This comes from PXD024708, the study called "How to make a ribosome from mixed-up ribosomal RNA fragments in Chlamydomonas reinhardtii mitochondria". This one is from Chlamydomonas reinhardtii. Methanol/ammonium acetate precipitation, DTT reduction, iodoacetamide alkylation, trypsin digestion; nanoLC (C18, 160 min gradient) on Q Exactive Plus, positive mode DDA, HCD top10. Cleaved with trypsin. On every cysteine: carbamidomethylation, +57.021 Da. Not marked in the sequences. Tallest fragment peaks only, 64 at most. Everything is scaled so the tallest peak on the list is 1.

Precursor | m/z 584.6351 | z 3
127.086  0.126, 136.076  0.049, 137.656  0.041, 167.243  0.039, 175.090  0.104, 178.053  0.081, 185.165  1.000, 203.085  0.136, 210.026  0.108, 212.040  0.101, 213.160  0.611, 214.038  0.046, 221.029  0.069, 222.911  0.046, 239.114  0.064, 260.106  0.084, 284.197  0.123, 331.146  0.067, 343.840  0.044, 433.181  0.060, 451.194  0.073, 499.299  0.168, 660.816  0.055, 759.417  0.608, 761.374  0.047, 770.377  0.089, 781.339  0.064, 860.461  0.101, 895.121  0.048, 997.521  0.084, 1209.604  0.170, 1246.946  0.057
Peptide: VLAMQPDHTPYPLNR (prob. 0.99)
Mass error: +0.6 ppm
Intensity explained: 80%
Cleavages seen: 7 of 14
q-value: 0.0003
Organism: Chlamydomonas reinhardtii
Observed mass: 1750.883 Da
Stretches of unproven order: V1-L2, M4-Q5, P6-D7, P10-Y11, P12-R15
Peak assignments: 136.076: Y immonium, 175.090: internal AM-CO, 185.165: a2, 203.085: internal AM, 213.160: b2, 239.114: internal HT, 260.106: internal MQ, 284.197: b3, 331.146: internal AMQ, 451.194: internal PDHT, 499.299: y4, 660.816: y11-NH3^2, 759.417: y6, 761.374: y13-H2O^2, 770.377: y13^2, 860.461: y7, 997.521: y8, 1209.604: y10